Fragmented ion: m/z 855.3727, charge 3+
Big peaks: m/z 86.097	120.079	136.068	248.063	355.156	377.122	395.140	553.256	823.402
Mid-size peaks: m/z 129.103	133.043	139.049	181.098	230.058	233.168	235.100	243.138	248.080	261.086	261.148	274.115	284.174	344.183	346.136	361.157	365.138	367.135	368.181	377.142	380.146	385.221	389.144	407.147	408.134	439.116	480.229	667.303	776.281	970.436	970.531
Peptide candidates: {"C[+57.0215]SFIYTEGC[+57.0215]DFTLFGVNYENK": 0.60}
Precursor neutral mass: 2563.096 Da
Fragment annotation: 86.097 imm(L/I), 120.079 imm(F), 129.103 y1-H2O, 133.043 a1, 230.058 b2-H2O, 377.122 b3-H2O, 395.140 b3, 553.256 y4, 667.303 y5, 823.402 y7

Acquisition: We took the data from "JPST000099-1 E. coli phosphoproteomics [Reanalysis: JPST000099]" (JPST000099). This one is from Escherichia coli. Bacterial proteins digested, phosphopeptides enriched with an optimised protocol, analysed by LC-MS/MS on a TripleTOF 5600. Sample conditions: extract: phosphopeptide enrichment. Protein digestion was performed with trypsin. The mass spectrometer used for acquisition was TripleTOF 5600.